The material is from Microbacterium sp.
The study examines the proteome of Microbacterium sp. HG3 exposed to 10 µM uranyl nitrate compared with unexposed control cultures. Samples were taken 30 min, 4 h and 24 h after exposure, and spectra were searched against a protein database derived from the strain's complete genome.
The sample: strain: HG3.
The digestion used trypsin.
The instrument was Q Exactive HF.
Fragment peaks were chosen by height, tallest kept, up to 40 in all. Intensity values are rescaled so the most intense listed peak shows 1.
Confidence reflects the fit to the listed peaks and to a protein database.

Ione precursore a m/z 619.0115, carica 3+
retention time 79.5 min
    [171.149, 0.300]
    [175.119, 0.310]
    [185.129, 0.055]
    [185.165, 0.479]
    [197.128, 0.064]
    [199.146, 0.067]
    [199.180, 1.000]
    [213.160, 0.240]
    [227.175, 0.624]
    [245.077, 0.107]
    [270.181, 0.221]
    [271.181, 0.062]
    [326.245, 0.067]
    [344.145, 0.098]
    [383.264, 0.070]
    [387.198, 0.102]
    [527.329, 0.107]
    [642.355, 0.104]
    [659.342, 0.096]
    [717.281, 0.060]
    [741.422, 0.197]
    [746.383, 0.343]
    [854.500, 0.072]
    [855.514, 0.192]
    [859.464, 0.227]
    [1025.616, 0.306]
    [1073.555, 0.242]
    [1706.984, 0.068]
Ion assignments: {"y1 +R": 175.119, "y3 +PD": 387.198, "y6 +SGK": 659.342, "y7 +S": 746.383, "y8 +L": 859.464, "y10 +DV": 1073.555, "b2 +LI": 227.175, "b3 +V": 326.245, "a2": 199.180, "int(VV-CO)": 171.149, "int(VV)": 199.146, "int(DE)": 245.077, "int(VDE)": 344.145}
Sequence: LIVVDEIDVLSSGKPDR
Posterior probability: 0.99
Modified residues: none
Monoisotopic mass: 1854.0098 Da
Intensity explained: 61%
Order not fixed by the main ion series: V4-I7, D8-V9, S12-K14, P15-D16
Apparently also in the isolation window: VLGLLVDGVPVR (2+), giving b2 213.160, b3 270.181, b4 383.264, y5 527.329, y6 642.355, y7 741.422